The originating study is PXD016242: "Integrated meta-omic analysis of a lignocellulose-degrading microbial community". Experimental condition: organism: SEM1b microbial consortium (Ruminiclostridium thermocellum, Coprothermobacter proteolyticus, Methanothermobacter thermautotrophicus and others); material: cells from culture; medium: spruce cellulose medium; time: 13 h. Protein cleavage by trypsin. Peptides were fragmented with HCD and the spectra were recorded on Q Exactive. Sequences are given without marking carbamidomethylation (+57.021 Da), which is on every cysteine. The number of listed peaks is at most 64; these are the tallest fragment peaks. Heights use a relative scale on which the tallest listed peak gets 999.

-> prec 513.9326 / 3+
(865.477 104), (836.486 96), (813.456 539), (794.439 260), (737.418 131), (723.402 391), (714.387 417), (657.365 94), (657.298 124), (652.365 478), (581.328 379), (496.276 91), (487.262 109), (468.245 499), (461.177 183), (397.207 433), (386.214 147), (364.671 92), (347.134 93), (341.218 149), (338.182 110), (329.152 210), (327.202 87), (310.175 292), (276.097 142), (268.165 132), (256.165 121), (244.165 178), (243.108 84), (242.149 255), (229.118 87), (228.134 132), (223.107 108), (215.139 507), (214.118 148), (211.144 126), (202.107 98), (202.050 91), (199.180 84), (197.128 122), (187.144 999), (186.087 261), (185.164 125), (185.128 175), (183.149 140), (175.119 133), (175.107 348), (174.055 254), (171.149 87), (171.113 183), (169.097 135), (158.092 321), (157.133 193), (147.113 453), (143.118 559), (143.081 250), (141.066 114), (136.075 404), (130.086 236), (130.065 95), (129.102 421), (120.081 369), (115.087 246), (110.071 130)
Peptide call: NAGW[Dioxidation]LTAAAALASYK (prob. 0.90)
Mods: dioxidation on W4 | Formula: C69H106N18O22 | Calculated mass: 1538.7729 Da | Backbone bonds with an ion: 12 of 14 | Taxon: Acetivibrio thermocellus | Residues whose order the peaks leave open: N1-A2, L5-T6
Assignments: 129.102 y1-H2O, 130.086 y1-NH3, 136.075 imm. Y, 147.113 y1, 158.092 a2, 186.087 b2, 214.118 AAA internal, 243.108 b3, 256.165 AAL internal, 310.175 y2, 327.202 AAAL internal, 347.134 AGW[Dioxidation] internal, 397.207 y3, 461.177 b4, 468.245 y4, 581.328 y5, 652.365 y6, 657.298 b6-H2O, 723.402 y7, 794.439 y8, 865.477 y9